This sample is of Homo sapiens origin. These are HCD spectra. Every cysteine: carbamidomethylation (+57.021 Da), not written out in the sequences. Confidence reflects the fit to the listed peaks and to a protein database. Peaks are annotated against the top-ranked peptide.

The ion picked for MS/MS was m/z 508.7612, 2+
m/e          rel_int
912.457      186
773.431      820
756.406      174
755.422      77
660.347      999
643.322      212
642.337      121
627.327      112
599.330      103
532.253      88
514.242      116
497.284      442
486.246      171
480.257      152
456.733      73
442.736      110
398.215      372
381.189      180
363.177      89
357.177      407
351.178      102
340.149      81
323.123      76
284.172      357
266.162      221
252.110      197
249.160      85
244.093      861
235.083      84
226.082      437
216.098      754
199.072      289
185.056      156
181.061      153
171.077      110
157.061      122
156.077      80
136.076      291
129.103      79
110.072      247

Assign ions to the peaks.
| m/z | ion |
|---|---|
| 284.172 | y2 |
| 398.215 | y3 |
| 497.284 | y4 |
| 660.347 | y5 |
| 773.431 | y6 |
| 244.093 | b2 |
| 357.177 | b3 |
| 129.103 | y1-H2O |
| 266.162 | y2-H2O |
| 381.189 | y3-NH3 |
| 480.257 | y4-NH3 |
| 643.322 | y5-NH3 |
| 756.406 | y6-NH3 |
| 442.736 | y7-H2O^2 |
| 226.082 | b2-H2O |
| 340.149 | b3-NH3 |
| 216.098 | a2 |
| 252.110 | internal-NH |
| 351.178 | internal-VNH |
| 514.242 | internal-YVNH |
| 110.072 | immonium H |
| 136.076 | immonium Y |

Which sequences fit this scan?
1. NELYVNHK: almost certain

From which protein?
DNA-directed RNA polymerases I and III subunit RPAC1 (POLR1C, O15160), residues 160 to 167.

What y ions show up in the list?
y2, y3, y4, y5 and y6.